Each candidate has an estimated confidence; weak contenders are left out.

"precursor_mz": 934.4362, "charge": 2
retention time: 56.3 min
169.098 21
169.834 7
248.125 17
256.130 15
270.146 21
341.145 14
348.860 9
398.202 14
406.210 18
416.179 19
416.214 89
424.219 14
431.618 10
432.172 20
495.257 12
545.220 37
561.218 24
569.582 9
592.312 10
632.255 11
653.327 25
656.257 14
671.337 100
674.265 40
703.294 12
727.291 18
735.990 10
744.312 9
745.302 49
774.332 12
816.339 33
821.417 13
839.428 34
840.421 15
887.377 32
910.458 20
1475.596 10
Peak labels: 671.337 y8, 416.214 y5, 745.302 b8, 674.265 b7, 545.220 b6, 839.428 y10, 816.339 b9, 887.377 b10, 653.327 y8-H2O, 270.146 internal-TPA, 169.098 internal-AP, 910.458 y11, 416.179 b5, 727.291 b8-H2O, 248.125 y3, 256.130 internal-PGT, 424.219 internal-PAPGT, 341.145 b4-H2O, 398.202 y5-H2O, 656.257 b7-H2O, 821.417 y10-H2O
Match: [Acetyl]-ATSGGEEAAAAAPAPGTPATGA
Assignment confidence: 0.99
Mods: acetylation on the N-terminus
Monoisotopic mass: 1866.8596 Da
Precursor mass error: -0.9 ppm
Intensity explained: 76%
Cleavages seen: 11 of 21
Measured neutral mass: 1866.858 Da

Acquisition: enzyme=Asp-N. Instrument: Orbitrap Exploris 480; fragmentation: HCD.